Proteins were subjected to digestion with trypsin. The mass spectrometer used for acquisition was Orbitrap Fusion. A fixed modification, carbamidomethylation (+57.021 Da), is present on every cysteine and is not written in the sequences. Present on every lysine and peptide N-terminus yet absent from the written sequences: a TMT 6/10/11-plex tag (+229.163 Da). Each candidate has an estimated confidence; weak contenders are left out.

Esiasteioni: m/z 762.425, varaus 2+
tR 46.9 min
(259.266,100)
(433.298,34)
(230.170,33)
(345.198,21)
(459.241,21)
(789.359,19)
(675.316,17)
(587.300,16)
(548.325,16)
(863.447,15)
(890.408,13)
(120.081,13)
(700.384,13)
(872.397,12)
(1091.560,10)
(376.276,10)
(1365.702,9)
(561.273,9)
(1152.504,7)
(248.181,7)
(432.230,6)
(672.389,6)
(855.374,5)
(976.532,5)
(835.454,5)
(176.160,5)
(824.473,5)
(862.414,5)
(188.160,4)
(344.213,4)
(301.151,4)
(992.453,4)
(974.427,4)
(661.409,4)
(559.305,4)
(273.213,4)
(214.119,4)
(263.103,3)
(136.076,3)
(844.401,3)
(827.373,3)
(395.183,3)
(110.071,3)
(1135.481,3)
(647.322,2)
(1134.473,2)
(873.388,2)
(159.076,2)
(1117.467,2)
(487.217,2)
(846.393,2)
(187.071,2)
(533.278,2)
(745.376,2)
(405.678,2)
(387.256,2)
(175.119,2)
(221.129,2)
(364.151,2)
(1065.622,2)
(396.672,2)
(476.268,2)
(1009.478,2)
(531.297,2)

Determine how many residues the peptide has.
The peptide has 9 residues.

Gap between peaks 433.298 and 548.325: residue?
The two peaks differ by 115.027; this matches asparagine (N) with deamidation, residue mass 115.027.

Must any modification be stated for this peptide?
Yes, the following: deamidation on N7.

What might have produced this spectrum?
NDQLYIN[+0.9840]GK [confident]

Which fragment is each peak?
136.076 -> imm(Y) | 230.170 -> tag ion | 344.213 -> b1 | 376.276 -> y1 | 433.298 -> y2 | 459.241 -> b2 | 531.297 -> y3-NH3 | 548.325 -> y3 | 559.305 -> a3 | 587.300 -> b3 | 661.409 -> y4 | 672.389 -> a4 | 700.384 -> b4 | 824.473 -> y5 | 835.454 -> a5 | 863.447 -> b5 | 976.532 -> b6 | 1065.622 -> y7 | 1091.560 -> b7

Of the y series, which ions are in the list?
y1, y2, y3, y4, y5 and y7.

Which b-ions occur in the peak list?
b1, b2, b3, b4, b5, b6 and b7.

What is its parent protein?
Signal peptidase I S (sipS, P28628), residues 97 to 105.

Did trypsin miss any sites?
There are none.